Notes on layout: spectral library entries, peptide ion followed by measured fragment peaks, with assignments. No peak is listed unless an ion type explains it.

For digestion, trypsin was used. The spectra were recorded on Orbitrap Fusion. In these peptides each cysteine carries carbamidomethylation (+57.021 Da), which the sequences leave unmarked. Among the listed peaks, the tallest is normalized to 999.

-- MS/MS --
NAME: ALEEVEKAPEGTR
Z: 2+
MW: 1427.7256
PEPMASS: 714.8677
  peak_mz      Int. annotation
-----------------------------
  559.278       999        y5
  887.452       903        y8
  175.119       858        y1
  758.419       820        y7
  157.133       718        a2
  185.128       671        b2
  630.325       653        y6
  622.805       599   y11(2+)
  443.213       542        b4
  986.518       271        y9
 1244.588       265       y11
  259.093       215 EE internal
  333.188       210        y3
  314.173       186        b3
  231.098       151 EE-CO internal
Chance of being right: 0.99

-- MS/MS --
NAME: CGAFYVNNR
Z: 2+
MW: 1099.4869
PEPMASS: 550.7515
  peak_mz      Int. annotation
-----------------------------
  120.081       999 F immonium
  136.075       919 Y immonium
  289.095       886        b3
  218.060       624        b2
  175.118       483        y1
  665.333       477        y5
  502.269       316        y4
  133.042       308        a1
  812.402       286        y6
   87.056       134 N immonium
  403.200       129        y3
  883.435       120        y7
  190.063       119        a2
  158.092        99    y1-NH3
Chance of being right: 0.99

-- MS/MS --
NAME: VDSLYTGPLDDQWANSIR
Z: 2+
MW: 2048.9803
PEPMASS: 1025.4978
  peak_mz      Int. annotation
-----------------------------
 1371.660       999       y12
 1314.632       898       y11
 1472.710       857       y13
  989.478       462        y8
  284.122       382    b3-H2O
  874.454       355        y7
  302.133       342        b3
 1104.505       274        y9
  298.140       265 DSL-H2O internal
  560.313       251        y5
 1635.765       249       y14
  489.277       242        y4
  175.118       221        y1
  215.102       216        b2
  746.395       215        y6
  316.148       165 DSL internal
  369.212       115 TGPL internal
  397.211       102    b4-H2O
  479.213       100 DSLY internal
  201.123        89 SL internal
  657.825        82   y11(2+)
  375.238        64        y3
  173.128        60 SL-CO internal
  265.119        58 YT internal
Chance of being right: 0.99

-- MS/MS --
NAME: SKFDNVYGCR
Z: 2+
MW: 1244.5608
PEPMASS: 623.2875
  peak_mz      Int. annotation
-----------------------------
 1030.439       999        y8
  216.134       612        b2
  883.370       525        y7
  555.234       495        y4
  768.344       422        y6
  392.170       224        y3
  363.201       205        b3
  175.119       202        y1
  120.081       201 F immonium
  654.300       191        y5
  198.123       175    b2-H2O
  579.768       141    y9(2+)
  478.231       111        b4
  345.190       103    b3-H2O
  136.076        99 Y immonium
  199.107        84    b2-NH3
  375.144        82    y3-NH3
  538.206        78    y4-NH3
  377.143        66 FDN internal
 1013.417        54    y8-NH3
  476.213        30 FDNV internal
   87.056        30 N immonium
  133.043        29 C(cam) immonium
  318.123        29    y2-NH3
Chance of being right: 0.99